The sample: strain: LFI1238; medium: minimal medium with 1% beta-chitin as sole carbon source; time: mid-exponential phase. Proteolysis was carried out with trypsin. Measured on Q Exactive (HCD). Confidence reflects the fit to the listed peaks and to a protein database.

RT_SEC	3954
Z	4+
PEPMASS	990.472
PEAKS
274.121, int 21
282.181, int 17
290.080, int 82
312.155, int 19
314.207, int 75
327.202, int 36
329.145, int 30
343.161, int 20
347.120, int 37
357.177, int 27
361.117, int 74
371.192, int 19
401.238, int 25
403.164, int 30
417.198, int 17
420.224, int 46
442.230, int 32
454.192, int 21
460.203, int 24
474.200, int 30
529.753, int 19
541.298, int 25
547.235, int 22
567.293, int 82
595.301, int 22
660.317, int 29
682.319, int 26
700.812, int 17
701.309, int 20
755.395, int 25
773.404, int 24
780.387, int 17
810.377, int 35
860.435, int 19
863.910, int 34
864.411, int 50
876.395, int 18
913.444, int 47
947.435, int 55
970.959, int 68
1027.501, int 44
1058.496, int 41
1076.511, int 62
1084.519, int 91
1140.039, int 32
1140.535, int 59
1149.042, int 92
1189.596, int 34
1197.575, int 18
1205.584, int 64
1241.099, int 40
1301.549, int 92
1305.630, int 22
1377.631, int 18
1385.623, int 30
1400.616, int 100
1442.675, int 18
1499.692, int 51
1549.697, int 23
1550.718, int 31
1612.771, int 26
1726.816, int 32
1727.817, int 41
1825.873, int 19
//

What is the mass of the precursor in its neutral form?
It comes to 3957.859 Da, via (m/z − 1.00728) × 4.

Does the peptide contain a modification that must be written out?
Yes. Mods: carbamidomethylation on C13 and carbamidomethylation on C26.

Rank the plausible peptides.
TLVSSGDLSSELC(cam)EAIENLDVNLVVC(cam)GHHQDFWSK, confident

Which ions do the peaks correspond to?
[(274.121, "internal LC(cam)"), (290.080, "internal C(cam)E"), (314.207, "b3"), (327.202, "internal VNL"), (329.145, "internal DVN"), (343.161, "internal NLD"), (347.120, "internal SSGD"), (357.177, "internal IEN"), (361.117, "internal C(cam)EA"), (401.238, "b4"), (403.164, "internal ELC(cam)"), (417.198, "internal LSSE"), (420.224, "y3"), (442.230, "internal NLDV"), (460.203, "internal GHHQ"), (474.200, "internal LC(cam)EA"), (567.293, "y4"), (660.317, "b7"), (682.319, "y5"), (700.812, "y11++"), (701.309, "y11++ 13C"), (755.395, "b8-H2O"), (773.404, "b8"), (810.377, "y6"), (860.435, "b9"), (863.910, "y14++"), (864.411, "y14++ 13C"), (913.444, "y15++"), (947.435, "y7"), (970.959, "y16++"), (1027.501, "y17++"), (1058.496, "b11-H2O"), (1076.511, "b11"), (1084.519, "y18++"), (1140.039, "y19-H2O++"), (1140.535, "y19-NH3++"), (1149.042, "y19++"), (1189.596, "b12"), (1205.584, "y20++"), (1241.099, "y21++"), (1301.549, "y10"), (1305.630, "y22++"), (1400.616, "y11"), (1499.692, "y12"), (1549.697, "b15"), (1612.771, "y13"), (1726.816, "y14"), (1727.817, "y14 13C"), (1825.873, "y15")]

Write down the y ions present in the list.
y3, y4, y5, y6, y7, y10, y11, y12, y13, y14, y15, y16, y17, y18, y19, y20, y21 and y22.